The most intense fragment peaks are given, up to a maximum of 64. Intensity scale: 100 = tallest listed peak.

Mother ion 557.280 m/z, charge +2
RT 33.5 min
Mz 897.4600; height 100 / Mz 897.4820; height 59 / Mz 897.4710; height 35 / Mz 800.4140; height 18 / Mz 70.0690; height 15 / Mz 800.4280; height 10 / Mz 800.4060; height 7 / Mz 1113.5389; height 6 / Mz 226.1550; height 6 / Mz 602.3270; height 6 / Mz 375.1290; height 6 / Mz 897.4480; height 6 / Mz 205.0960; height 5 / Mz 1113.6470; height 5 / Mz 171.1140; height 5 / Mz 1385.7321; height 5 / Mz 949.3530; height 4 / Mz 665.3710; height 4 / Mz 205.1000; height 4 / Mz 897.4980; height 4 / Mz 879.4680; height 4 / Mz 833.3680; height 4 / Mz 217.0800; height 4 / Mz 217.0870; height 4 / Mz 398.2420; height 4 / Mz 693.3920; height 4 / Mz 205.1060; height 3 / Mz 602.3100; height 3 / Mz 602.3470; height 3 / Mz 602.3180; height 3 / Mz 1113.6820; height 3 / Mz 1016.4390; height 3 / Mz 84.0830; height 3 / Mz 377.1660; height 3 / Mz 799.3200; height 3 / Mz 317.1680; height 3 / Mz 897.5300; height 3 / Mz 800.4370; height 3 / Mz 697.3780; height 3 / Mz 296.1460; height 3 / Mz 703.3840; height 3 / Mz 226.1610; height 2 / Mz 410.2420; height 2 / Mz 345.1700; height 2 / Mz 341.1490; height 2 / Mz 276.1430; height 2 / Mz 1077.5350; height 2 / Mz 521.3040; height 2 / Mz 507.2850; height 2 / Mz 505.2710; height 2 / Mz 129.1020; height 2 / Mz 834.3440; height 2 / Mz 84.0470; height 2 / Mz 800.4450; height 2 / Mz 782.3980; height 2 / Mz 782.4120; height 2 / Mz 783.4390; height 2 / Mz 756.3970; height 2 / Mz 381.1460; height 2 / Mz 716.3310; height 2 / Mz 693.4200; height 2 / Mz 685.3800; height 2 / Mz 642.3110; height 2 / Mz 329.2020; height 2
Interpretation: SEPPTPKTAW (99%)
Modifications: none
Formula: C51H76N12O16
Calculated monoisotopic mass: 1112.5502 Da
Share of listed intensity explained: 23%
Organism: Homo sapiens
Order not shown by the fragments: S1-E2, K7-A9
Peak labels: 205.0960 y1+ | 217.0800 b2+ | 505.2710 y4+ | 521.3040 internal PPTPK | 602.3270 y5+ | 703.3840 y6+ | 782.4120 y7-H2O+ | 800.4280 y7+ | 879.4680 y8-H2O+ | 897.4820 y8+

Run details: Species of origin: Homo sapiens. Recorded for this sample: strain: LCL 721.220; material: B-lymphoblast cell line; genotype: HLA-B*44:02 with tapasin; extract: MHC class I immunoaffinity purified peptides, acid eluted; fraction: 2. A protease was not used on the sample before the peptides were measured. The mass spectrometer was TripleTOF 5600.